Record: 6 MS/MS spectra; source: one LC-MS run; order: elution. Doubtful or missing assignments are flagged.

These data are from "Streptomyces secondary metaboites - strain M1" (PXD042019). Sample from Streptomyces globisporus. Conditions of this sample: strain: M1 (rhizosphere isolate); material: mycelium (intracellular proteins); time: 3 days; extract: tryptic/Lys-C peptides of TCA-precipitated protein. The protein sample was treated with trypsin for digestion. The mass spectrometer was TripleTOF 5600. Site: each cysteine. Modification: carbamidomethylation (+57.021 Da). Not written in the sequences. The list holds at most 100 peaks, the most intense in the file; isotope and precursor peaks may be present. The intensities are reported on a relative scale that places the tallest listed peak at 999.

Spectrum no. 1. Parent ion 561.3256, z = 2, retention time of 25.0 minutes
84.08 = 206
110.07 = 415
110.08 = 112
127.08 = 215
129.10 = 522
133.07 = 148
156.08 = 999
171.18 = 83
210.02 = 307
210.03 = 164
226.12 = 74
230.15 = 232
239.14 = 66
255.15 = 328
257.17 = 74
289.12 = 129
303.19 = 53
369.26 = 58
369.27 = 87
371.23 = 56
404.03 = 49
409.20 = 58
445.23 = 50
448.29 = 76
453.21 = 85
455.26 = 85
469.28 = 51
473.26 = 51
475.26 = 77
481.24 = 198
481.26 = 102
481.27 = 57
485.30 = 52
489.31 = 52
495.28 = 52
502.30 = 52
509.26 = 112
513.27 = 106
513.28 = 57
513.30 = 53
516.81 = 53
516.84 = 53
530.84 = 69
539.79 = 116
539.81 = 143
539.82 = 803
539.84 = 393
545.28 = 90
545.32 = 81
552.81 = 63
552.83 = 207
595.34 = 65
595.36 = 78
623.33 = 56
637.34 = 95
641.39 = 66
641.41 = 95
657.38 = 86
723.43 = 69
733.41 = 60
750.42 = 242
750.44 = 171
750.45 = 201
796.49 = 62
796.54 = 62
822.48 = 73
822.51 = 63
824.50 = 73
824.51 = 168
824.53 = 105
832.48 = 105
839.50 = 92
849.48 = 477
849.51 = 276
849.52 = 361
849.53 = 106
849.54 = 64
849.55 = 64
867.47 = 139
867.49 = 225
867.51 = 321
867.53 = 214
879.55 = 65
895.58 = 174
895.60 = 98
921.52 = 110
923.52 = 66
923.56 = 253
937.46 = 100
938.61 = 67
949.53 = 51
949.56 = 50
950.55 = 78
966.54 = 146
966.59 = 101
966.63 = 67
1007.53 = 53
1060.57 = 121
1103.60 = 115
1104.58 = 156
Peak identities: 156.08 [y(1) +H]; 255.15 [y(2) +V]; 481.24 [y(4) +PE]; 637.34 [y(5) +R]; 750.42 [y(6) +L]; 849.51 [y(7) +V]; 485.30 [b(4)]; 641.41 [b(5) +R]; 867.51 [b(7) +PE]; 966.59 [b(8) +V]; 733.41 [y(6)-NH3]; 832.48 [y(7)-NH3]; 949.56 [b(8)-NH3]; 839.50 [a(7)]; 552.81 [parent-NH3++]; 369.26 [int(VLR)]; 84.08 [K-NH3 immonium]; 110.07 [H immonium]
First choice: [Carbamyl]-TKVLRPEVH, about even

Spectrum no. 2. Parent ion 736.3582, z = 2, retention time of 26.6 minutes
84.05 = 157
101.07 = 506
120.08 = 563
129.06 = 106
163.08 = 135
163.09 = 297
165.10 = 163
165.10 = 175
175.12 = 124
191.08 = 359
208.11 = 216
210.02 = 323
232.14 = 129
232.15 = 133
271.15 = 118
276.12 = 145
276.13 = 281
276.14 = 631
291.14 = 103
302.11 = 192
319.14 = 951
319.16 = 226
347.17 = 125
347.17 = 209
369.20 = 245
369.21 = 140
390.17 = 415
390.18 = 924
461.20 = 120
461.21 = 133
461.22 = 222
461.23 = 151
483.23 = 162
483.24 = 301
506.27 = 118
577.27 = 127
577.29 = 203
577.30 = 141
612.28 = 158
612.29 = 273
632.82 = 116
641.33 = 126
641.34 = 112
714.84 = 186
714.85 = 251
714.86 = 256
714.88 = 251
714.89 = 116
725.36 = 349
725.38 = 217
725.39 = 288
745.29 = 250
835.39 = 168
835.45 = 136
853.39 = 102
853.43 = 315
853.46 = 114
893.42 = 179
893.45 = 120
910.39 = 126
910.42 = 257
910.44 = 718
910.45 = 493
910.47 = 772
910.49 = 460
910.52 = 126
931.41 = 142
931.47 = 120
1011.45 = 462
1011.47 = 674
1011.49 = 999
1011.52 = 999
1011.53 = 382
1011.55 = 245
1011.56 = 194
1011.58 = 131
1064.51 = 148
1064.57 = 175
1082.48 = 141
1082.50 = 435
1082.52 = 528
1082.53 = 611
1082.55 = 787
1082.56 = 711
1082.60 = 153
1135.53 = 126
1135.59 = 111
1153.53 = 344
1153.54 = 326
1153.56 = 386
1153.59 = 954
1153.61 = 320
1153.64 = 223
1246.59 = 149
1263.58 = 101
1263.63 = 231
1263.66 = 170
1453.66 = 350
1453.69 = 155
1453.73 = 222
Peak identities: 175.12 [y(1) +R]; 232.14 [y(2) +G]; 369.20 [y(3) +H]; 483.24 [y(4) +N]; 612.28 [y(5) +E]; 725.36 [y(6) +L]; 853.43 [y(7) +Q]; 910.45 [y(8) +G]; 1011.49 [y(9) +T]; 1082.53 [y(10) +A]; 1153.56 [y(11) +A]; 577.29 [y(11)++]; 191.08 [b(1) +[Carbamyl]-F]; 319.14 [b(2) +Q]; 390.18 [b(3) +A]; 461.22 [b(4) +A]; 893.42 [y(8)-NH3]; 1064.51 [y(10)-H2O]; 1263.63 [y(12)-H2O]; 302.11 [b(2)-NH3]; 163.09 [a(1)]; 291.14 [a(2)]; 120.08 [F immonium]
First choice: [Carbamyl]-FQAATGQLENHGR, highly likely

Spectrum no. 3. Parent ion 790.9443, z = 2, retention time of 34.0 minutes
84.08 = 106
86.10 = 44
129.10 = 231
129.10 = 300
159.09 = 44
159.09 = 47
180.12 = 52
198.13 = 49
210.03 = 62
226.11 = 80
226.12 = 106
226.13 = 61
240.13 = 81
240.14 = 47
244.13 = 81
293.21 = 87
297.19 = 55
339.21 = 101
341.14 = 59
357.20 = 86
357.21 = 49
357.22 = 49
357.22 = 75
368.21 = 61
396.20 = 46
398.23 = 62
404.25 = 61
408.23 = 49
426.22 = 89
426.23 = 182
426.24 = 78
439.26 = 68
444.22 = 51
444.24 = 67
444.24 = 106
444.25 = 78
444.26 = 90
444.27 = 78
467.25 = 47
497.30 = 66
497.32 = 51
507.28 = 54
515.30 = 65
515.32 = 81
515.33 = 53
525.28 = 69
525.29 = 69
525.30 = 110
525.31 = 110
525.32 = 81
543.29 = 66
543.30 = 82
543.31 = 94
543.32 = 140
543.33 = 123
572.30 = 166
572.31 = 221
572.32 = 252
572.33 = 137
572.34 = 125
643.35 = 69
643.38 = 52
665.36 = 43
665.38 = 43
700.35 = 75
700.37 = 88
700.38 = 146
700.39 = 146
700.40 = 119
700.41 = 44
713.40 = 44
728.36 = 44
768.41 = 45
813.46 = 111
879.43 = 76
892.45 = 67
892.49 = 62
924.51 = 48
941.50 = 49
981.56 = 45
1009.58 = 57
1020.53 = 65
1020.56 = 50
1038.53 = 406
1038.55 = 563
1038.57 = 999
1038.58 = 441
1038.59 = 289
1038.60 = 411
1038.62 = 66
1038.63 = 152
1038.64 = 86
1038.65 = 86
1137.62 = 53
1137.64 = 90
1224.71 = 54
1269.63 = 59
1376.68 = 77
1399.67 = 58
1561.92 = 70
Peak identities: 572.32 [y(5)]; 643.35 [y(6) +A]; 700.38 [y(7) +G]; 813.46 [y(8) +I]; 941.50 [y(9) +Q]; 1038.57 [y(10) +P]; 1137.64 [y(11) +V]; 357.21 [b(3) +LDK]; 444.24 [b(4) +S]; 543.32 [b(5) +V]; 768.41 [b(7) +PQ]; 1009.58 [b(10) +IGA]; 924.51 [y(9)-NH3]; 339.21 [b(3)-H2O]; 426.23 [b(4)-H2O]; 525.31 [b(5)-H2O]; 515.32 [a(5)]; 226.12 [int(GAP)]; 84.08 [K-NH3 immonium]; 86.10 [L/I immonium]; 159.09 [W immonium]
First choice: LDKSVPQIGAPAAWK, almost certain

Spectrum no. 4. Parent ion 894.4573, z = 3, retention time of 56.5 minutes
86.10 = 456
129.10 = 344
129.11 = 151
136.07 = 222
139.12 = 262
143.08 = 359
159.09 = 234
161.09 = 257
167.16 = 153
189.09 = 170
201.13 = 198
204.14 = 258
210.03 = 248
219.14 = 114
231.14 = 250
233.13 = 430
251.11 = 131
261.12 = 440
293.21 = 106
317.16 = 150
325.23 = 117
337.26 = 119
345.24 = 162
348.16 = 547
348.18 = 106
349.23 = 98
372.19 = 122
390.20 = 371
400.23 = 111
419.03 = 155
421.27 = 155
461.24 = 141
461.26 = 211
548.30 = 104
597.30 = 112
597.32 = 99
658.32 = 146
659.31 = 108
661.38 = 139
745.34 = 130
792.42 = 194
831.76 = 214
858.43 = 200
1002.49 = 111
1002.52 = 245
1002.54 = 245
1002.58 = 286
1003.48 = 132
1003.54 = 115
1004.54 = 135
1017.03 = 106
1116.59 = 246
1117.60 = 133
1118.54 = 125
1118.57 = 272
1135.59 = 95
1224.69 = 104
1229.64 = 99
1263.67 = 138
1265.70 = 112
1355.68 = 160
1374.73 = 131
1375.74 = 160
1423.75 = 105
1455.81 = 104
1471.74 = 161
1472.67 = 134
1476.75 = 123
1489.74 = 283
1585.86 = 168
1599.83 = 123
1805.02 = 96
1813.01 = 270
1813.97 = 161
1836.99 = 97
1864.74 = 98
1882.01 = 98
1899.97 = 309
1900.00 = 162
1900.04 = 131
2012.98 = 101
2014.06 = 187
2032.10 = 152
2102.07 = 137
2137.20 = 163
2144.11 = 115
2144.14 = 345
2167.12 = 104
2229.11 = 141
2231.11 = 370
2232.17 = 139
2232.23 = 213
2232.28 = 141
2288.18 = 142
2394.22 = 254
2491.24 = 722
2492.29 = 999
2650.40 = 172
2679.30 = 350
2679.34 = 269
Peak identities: 204.14 [y(2) +GK]; 461.24 [y(4) +AW]; 548.30 [y(5) +S]; 661.38 [y(6) +L]; 792.42 [y(7) +M]; 1002.54 [y(9) +PL]; 1374.73 [y(12) +Q[Deamidated]KD]; 1489.74 [y(13) +D]; 1813.97 [y(16) +PVK]; 2232.17 [y(20)]; 1116.59 [y(20)++]; 2492.29 [y(22) +PY]; 189.09 [b(2) +ST]; 1471.74 [y(13)-H2O]; 1599.83 [y(14)-H2O]; 2014.06 [y(18)-H2O]; 161.09 [a(2)]; 86.10 [L/I immonium]; 136.07 [Y immonium]; 159.09 [W immonium]; 1375.74 [y(12) iso1]
First choice: STPYSLMSPVKDQ[Deamidated]KDPLMLSAWGK picked at isotope +1, less likely; else STPYSLMSPVKDQKDPLMLSAWGK picked at isotope +2, less likely

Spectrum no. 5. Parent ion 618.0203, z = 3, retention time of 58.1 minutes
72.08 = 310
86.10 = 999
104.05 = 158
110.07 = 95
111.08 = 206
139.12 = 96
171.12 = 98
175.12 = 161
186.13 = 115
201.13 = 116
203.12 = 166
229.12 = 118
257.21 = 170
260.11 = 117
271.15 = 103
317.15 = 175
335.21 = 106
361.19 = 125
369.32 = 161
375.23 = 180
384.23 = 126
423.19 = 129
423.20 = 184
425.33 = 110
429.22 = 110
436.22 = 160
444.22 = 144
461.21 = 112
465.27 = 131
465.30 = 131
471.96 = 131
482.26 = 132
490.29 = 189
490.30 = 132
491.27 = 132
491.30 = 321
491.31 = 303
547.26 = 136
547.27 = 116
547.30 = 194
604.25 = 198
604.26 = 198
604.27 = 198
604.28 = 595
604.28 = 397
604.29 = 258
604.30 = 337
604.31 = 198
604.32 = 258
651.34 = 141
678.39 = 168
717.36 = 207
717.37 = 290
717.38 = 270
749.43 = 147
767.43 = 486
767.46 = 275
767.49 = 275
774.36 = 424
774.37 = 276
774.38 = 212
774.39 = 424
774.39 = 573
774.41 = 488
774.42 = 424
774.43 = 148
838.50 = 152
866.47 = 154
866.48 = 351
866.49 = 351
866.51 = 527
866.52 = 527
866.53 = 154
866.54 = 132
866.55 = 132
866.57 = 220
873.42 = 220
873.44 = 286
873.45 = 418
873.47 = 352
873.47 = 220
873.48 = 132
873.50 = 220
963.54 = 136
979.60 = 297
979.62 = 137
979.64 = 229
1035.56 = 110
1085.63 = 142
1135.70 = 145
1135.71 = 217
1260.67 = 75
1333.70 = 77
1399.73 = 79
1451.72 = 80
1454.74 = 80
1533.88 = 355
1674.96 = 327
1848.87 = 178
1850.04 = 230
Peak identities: 175.12 [y(1) +R]; 361.19 [y(3) +DA]; 547.26 [y(4) +W]; 604.28 [y(5) +G]; 717.37 [y(6) +L]; 774.39 [y(7) +G]; 873.47 [y(8) +V]; 1085.63 [y(10) +VI]; 482.26 [b(5)]; 767.46 [b(8) +LTA]; 384.23 [b(8)++]; 866.51 [b(9) +V]; 979.60 [b(10) +I]; 490.30 [b(10)++]; 1135.70 [b(12) +VG]; 678.39 [b(7)-H2O]; 749.43 [b(8)-H2O]; 72.08 [V immonium]; 86.10 [L/I immonium]
First choice: KAAPNLTAVIVGLGWDAR, almost certain

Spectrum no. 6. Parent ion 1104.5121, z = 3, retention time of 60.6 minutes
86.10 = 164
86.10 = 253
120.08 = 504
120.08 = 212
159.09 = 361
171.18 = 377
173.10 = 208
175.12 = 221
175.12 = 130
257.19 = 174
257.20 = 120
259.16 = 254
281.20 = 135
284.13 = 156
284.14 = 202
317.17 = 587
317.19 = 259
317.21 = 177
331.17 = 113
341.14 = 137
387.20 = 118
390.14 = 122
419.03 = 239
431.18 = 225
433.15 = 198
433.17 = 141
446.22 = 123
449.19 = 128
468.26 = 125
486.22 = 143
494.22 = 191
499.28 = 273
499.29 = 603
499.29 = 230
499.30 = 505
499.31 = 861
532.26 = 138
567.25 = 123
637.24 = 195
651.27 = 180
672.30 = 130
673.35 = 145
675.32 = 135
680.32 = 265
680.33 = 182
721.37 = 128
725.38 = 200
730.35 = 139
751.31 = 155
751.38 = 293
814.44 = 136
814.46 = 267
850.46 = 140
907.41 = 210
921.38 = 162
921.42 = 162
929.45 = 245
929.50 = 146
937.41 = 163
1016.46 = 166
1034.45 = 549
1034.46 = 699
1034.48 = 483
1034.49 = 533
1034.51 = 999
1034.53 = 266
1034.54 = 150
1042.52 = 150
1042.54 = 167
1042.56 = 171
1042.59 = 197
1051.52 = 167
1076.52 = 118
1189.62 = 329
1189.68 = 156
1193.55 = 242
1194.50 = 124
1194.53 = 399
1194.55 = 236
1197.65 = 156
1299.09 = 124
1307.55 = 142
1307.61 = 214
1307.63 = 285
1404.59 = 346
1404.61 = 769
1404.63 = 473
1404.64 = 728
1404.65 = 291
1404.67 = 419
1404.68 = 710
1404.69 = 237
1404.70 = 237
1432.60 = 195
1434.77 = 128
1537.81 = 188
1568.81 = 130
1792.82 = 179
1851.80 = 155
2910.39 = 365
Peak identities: 175.12 [y(1) +R]; 680.32 [y(5)]; 1034.49 [y(8) +PWA]; 1194.53 [y(9) +C]; 1307.61 [y(10) +L]; 1404.65 [y(11) +P]; 1299.09 [y(21)++]; 433.15 [b(4)]; 730.35 [b(14)++]; 1792.82 [b(16) +WF]; 173.10 [y(3)-H2O++]; 1016.46 [y(8)-H2O]; 86.10 [L/I immonium]; 120.08 [F immonium]
First choice: SEN[Deamidated]TPANGKTPVDFWFDPLCPWAWMTSR, about even; else SENTPANGKTPVDFWFDPLCPWAWMTSR picked at isotope +1, less likely; else SENTPAN[Deamidated]GKTPVDFWFDPLCPWAWMTSR, less likely